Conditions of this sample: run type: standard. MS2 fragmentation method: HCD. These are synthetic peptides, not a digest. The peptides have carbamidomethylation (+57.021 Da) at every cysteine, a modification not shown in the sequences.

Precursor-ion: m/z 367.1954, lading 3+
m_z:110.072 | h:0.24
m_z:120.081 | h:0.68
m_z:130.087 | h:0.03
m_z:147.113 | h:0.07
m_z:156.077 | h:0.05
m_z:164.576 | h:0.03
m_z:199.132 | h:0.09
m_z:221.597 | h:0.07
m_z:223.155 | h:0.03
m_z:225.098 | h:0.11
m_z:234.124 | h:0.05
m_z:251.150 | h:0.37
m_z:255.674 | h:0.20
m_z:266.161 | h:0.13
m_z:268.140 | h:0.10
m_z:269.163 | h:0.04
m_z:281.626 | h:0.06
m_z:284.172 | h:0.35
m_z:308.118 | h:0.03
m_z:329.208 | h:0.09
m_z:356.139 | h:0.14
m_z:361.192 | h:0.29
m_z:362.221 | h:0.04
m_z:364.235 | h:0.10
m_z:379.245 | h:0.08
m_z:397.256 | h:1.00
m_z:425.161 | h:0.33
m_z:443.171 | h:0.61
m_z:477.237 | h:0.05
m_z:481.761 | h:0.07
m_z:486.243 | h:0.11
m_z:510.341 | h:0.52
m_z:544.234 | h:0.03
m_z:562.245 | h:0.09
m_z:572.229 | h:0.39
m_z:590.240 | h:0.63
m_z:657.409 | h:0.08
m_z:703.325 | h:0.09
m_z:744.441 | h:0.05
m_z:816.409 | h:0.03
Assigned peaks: 110.072 [imm. H], 120.081 [imm. F], 130.087 [y1-17], 147.113 [y1], 199.132 [y3(2+)], 223.155 [LH-28 internal], 225.098 [b2], 251.150 [LH internal], 255.674 [y4(2+)], 266.161 [y2-18], 284.172 [y2], 329.208 [y5(2+)], 356.139 [b3], 361.192 [precursor-18(3+)], 364.235 [ILH internal], 379.245 [y3-18], 397.256 [y3], 425.161 [b4-18], 443.171 [b4], 477.237 [b8(2+)], 481.761 [y8(2+)], 510.341 [y4], 562.245 [a5], 572.229 [b5-18], 590.240 [b5], 657.409 [y5], 703.325 [b6], 744.441 [y6], 816.409 [b7]
Ranking:
  HSMSFILHK, probability 99%
PTMs: none; Formula: C50H78N14O12S; Calculated monoisotopic mass: 1098.5644 Da; Share of listed intensity explained: 92%; Neutral mass: 1098.564 Da